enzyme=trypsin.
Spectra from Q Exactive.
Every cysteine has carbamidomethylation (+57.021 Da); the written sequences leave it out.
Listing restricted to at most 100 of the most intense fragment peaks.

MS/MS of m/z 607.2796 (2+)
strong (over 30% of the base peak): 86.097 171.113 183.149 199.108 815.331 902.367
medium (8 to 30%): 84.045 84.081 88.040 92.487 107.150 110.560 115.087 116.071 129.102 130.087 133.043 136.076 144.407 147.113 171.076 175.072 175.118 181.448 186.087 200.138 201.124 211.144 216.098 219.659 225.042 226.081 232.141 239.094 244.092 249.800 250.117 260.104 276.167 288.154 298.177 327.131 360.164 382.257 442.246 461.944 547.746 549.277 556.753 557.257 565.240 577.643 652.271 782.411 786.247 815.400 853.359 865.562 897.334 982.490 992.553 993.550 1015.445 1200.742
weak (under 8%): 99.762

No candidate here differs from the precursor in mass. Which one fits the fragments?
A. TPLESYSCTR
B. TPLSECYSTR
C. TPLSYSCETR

The answer is C. Compare the matched b and y ions: 6 for A, 7 for B and 9 for C.

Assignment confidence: near certain, 99%
Ions assigned:
- immonium E-H2O, 84.045
- immonium L/I, 86.097
- immonium C(cam), 133.043
- immonium Y, 136.076
- a2, 171.113
- y1, 175.118
- int. PL-CO, 183.149
- b2, 199.108
- int. LS, 201.124
- int. PL, 211.144
- y2, 276.167
- int. PLS, 298.177
- y9-H2O^2, 547.746
- y9^2, 556.753
- y9^2 13C, 557.257
- y4, 565.240
- y5, 652.271
- y6, 815.331
- y7, 902.367
- y8, 1015.445